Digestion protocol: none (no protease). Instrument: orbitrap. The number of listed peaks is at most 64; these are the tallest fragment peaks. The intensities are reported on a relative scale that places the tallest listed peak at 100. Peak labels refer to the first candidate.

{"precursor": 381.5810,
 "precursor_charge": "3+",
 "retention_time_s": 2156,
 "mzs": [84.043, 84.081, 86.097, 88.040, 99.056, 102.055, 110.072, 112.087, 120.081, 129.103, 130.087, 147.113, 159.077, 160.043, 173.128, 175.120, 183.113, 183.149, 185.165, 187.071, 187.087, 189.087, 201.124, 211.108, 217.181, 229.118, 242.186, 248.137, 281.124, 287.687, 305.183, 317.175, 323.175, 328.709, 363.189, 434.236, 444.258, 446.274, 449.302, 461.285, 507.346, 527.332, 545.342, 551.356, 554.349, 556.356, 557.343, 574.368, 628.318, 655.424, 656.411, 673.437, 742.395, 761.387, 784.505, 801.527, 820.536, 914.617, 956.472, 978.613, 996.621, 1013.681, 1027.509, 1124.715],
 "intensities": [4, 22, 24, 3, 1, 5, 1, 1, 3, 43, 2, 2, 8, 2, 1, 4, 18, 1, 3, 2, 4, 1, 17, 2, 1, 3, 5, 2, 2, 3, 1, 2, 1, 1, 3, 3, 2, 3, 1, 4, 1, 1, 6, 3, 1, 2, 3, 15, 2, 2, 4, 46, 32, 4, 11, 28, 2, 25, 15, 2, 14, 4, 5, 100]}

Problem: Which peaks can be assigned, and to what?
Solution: 84.043 = immonium E-H2O; 84.081 = immonium K-NH3; 86.097 = immonium L/I; 102.055 = a1; 112.087 = immonium R-NH3; 129.103 = y1-H2O; 130.087 = y1-NH3; 147.113 = y1; 159.077 = int TG; 201.124 = a2; 211.108 = b2-H2O; 229.118 = b2; 242.186 = int LK; 287.687 = y5++; 305.183 = y3; 328.709 = y6-NH3++; 444.258 = y4-NH3; 449.302 = y8-NH3++; 461.285 = y4; 507.346 = y9++; 551.356 = b5-H2O; 556.356 = y5-H2O; 557.343 = y5-NH3; 574.368 = y5; 655.424 = y6-H2O; 656.411 = y6-NH3; 673.437 = y6; 784.505 = y7-NH3; 801.527 = y7; 820.536 = b7-H2O; 914.617 = y8; 978.613 = b9-H2O; 996.621 = b9; 1013.681 = y9

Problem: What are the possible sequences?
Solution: EVLKVIRTGK, 99%